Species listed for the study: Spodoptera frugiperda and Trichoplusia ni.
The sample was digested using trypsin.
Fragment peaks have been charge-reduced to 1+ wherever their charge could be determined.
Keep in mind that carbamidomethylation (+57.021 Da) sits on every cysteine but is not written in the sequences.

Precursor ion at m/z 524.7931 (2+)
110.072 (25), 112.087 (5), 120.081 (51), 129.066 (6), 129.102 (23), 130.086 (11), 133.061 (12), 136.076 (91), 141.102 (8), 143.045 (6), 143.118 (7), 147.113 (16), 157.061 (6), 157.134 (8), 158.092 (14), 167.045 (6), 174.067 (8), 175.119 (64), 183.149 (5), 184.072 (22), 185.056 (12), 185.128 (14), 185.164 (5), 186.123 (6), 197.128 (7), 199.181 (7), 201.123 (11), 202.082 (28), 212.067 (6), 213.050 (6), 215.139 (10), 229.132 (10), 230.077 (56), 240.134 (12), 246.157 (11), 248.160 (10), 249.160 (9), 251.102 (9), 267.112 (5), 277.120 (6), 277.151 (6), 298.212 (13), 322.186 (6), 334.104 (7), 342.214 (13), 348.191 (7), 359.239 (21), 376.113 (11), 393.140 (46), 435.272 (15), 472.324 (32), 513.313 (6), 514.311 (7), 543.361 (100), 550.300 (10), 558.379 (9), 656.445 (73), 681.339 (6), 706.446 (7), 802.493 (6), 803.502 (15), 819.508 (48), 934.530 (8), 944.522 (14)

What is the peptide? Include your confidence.
NDYLAILAR - 99%

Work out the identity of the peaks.
Imm-R-NH3 = 112.087; Imm-Y = 136.076; internal LA-CO = 157.134; y1-NH3 = 158.092; y1 = 175.119; internal LA = 185.128; a2 = 202.082; b2-H2O = 212.067; b2-NH3 = 213.050; y2-NH3 = 229.132; b2 = 230.077; y2 = 246.157; internal LAI = 298.212; y3-NH3 = 342.214; internal YLA = 348.191; y3 = 359.239; b3-NH3 = 376.113; b3 = 393.140; y4 = 472.324; y5 = 543.361; y6 = 656.445; y7 = 819.508; y8 = 934.530

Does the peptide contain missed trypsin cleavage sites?
Count: 0.

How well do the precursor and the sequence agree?
Error +0.3 ppm vs. calculated m/z 524.7929.